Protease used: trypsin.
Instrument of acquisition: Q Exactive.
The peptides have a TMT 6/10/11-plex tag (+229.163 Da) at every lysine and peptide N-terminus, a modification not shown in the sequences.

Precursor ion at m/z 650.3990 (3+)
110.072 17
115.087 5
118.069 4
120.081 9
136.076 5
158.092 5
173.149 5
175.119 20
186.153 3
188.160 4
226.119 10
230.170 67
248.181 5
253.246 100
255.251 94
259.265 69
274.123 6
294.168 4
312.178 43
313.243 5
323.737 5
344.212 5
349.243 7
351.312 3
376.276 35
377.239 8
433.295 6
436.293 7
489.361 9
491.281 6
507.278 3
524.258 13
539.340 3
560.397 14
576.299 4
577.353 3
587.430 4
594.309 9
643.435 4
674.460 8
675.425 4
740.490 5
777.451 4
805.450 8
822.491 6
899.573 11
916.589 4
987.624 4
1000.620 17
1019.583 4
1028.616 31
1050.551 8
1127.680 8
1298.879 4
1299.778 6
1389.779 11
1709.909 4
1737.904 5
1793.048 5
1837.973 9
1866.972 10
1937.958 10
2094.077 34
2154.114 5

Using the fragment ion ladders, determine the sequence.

The precursor's neutral mass is 1948.175 Da, given m/z 650.3990 and charge 3+.

Reading the y ions from the C-terminus, with water plus a proton (19.018) as the start:
y1 376.276: +357.258 = K(+229.16)
y2 489.361: +113.085 = L/I
y3 560.397: +71.036 = A
y4 675.425: +115.028 = D
y5 822.491: +147.066 = F
Intact peptide (MH+) less the final y ion: 1126.69 = an unread stretch

Start at 1.007 (a proton) and follow the b series from the N-terminus:
b1 587.430: +586.423 = K(+229.16) with the terminal +229.16
b2 674.460: +87.030 = S
b4 899.573: +225.113 = tentatively P + Q, order unknown
b5 1028.616: +129.043 = E
b6 1127.680: +99.064 = V
b8 1389.779: +262.099 = tentatively D + F, or M + M, order unknown
Step from the last b ion to MH+ less water: 541.39 = an unread stretch

Putting the steps together: KS<225.113>EVFDALK. This is not a full sequence. Read L as L or I.

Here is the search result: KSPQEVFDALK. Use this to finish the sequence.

PQ weighs 225.111, for the gap of 225.113.
Total: 1948.160 Da calculated, 1948.175 Da from the precursor.

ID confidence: 90%
Identified fragments:
* 120.08 = F immonium
* 230.17 = tag ion
* 376.28 = y1
* 489.36 = y2
* 560.40 = y3
* 587.43 = b1
* 674.46 = b2
* 675.43 = y4
* 822.49 = y5
* 899.57 = b4
* 1000.62 = a5
* 1028.62 = b5
* 1127.68 = b6
* 1389.78 = b8